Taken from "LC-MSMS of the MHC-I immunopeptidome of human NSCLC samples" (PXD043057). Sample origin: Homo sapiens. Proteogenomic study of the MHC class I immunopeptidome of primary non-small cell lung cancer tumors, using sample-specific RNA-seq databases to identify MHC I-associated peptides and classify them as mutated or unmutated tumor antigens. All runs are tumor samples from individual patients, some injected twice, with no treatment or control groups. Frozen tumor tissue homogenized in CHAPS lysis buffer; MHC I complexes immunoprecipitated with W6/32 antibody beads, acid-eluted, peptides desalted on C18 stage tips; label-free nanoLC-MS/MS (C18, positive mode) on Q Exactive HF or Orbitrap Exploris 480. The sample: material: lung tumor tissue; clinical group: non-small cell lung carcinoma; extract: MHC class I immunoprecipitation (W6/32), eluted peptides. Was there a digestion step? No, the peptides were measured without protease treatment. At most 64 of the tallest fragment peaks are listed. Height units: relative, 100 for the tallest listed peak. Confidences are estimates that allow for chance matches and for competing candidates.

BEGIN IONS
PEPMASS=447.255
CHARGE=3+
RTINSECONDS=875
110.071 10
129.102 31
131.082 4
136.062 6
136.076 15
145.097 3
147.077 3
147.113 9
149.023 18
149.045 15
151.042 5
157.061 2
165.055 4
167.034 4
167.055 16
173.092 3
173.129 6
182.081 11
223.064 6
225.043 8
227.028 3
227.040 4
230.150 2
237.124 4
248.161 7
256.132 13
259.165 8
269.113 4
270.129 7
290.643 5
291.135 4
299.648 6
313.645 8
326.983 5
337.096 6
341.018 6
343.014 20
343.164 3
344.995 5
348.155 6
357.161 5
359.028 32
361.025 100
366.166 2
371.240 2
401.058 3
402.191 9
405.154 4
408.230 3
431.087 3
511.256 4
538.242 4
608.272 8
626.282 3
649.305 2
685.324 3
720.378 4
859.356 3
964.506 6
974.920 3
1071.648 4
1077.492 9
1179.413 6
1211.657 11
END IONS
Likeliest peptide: KTYGRNKIMTK
P(correct): 0.90
Also possible: none found
Modified residues: none
Molecular formula: C58H102N18O16S
Theoretical neutral mass: 1338.7442 Da
Matched intensity: 15%
Bond coverage: 5 of 10
Protein: Mast cell carboxypeptidase A (CPA3, P15088)
Protein's organism: Homo sapiens
Neutral mass: 1338.743 Da
Residues the ladder does not order: Y3-N6, K7-M9
Annotated peaks:
y1-18 129.102
Imm-Y 136.076
y1 147.113
b2 230.150
y2 248.161
b6 720.378
y10 1211.657